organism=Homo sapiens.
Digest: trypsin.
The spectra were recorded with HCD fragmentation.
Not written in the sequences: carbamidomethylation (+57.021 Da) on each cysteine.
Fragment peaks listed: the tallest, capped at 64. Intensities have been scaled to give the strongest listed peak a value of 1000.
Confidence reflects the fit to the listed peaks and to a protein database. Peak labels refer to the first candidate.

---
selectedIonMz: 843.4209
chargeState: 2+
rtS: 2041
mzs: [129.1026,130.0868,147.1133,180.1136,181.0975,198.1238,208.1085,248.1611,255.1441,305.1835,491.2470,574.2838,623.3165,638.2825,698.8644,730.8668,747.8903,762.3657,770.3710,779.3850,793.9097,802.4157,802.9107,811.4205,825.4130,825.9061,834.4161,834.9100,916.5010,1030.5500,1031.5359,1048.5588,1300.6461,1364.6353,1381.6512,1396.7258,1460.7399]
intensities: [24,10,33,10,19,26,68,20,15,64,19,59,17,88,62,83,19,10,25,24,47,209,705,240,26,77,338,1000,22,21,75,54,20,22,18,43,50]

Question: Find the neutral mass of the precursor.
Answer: From (m/z − 1.00728) × 2 we get 1684.827 Da.

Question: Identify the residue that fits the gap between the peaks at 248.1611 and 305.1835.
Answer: For a gap of 57.0224, the match is glycine (G), with residue mass 57.0215.

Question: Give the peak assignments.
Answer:
ion	m/z
y1+	147.1133
y2+	248.1611
y3+	305.1835
y5+	491.2470
y6+	638.2825
y13++	730.8668
y14++	779.3850
b9+	1048.5588
b12+	1381.6512
b14++	770.3710
y1-H2O+	129.1026
y1-NH3+	130.0868
y6-CH4SO+	574.2838
y13-CH4SO+	1396.7258
y13-CH4SO++	698.8644
b2-H2O+	208.1085
b8-NH3+	916.5010
b9-H2O+	1030.5500
b9-NH3+	1031.5359
b12-NH3+	1364.6353
a2+	198.1238
p-CH4SO++	811.4205
p-H2O++	834.4161
p-NH3++	834.9100

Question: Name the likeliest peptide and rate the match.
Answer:
* QPPPRPFLDM[Oxidation]GEGTK | high, 99%

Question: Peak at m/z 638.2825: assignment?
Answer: For m/z 638.2825, the assignment is y6+: the last 6 residues (MGEGTK), charge 1+.

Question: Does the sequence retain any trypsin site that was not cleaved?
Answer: Zero.

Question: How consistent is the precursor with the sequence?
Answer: Theoretical m/z = 843.4194, thus error = +1.8 ppm.